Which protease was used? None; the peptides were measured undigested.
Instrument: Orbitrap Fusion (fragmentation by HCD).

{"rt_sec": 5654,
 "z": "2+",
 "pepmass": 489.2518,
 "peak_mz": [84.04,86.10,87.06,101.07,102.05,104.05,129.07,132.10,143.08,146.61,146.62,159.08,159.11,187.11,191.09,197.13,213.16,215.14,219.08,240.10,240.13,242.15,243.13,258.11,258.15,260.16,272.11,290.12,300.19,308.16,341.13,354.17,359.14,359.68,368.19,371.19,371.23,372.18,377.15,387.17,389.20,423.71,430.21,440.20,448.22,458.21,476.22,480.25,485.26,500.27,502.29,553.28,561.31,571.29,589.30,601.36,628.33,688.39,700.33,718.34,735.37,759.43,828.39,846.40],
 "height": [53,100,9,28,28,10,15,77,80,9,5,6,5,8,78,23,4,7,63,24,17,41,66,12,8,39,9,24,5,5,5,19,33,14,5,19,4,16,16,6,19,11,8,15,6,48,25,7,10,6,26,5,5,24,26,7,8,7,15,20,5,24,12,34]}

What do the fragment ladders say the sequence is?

The precursor has m/z 489.2518 and charge 2+, which gives a neutral mass of 976.489 Da.

y series | from C-terminus | start H2O + H+ (19.018):
y1 132.10: +113.08 = L/I
y2 260.16: +128.06 = Q
y3 389.20: +129.04 = E
y4 502.29: +113.09 = L/I
y5 601.36: +99.07 = V
y6 688.39: +87.03 = S
y7 759.43: +71.04 = A
From the final y ion to the whole peptide (MH+): 218.07 = a gap that fits A + M(+15.99), or M + S (order open)

The b series goes from the N-terminus, and its starting value is a proton (1.007):
b2 219.08: +218.07 = a gap that fits A + M(+15.99), or M + S (order open)
b3 290.12: +71.04 = A
b4 377.15: +87.03 = S
b5 476.22: +99.07 = V
b6 589.30: +113.08 = L/I
b7 718.34: +129.04 = E
b8 846.40: +128.06 = Q
The gap from the last b ion to the whole peptide (MH+, less water) is 113.09, which corresponds to L/I

These singly charged ions give only part of the sequence: (218.07 Da)ASVLEQL. Mass does not tell L from I, so L stands for either.

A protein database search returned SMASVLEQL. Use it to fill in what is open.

SM accounts for the 218.07 gap (calc. 218.073).
Its calculated mass is 976.490 Da, and the precursor gives 976.489.

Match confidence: firm
Identified fragments:
84.04 → Imm-E-H2O
86.10 → Imm-L/I
101.07 → Imm-Q
102.05 → Imm-E
104.05 → Imm-M
132.10 → y1
159.08 → int AS
159.11 → int SV-CO
187.11 → int SV
191.09 → a2
213.16 → int VL
219.08 → b2
240.10 → int EQ-H2O
240.13 → int ASV-H2O
242.15 → y2-H2O
243.13 → y2-NH3
258.11 → int EQ
258.15 → int ASV
260.16 → y2
272.11 → b3-H2O
290.12 → b3
300.19 → int SVL
359.14 → b4-H2O
371.19 → y3-H2O
371.23 → int ASVL
372.18 → y3-NH3
377.15 → b4
389.20 → y3
448.22 → a5
458.21 → b5-H2O
476.22 → b5
480.25 → prec-H2O++
485.26 → y4-NH3
502.29 → y4
561.31 → a6
571.29 → b6-H2O
589.30 → b6
601.36 → y5
688.39 → y6
700.33 → b7-H2O
718.34 → b7
759.43 → y7
828.39 → b8-H2O
846.40 → b8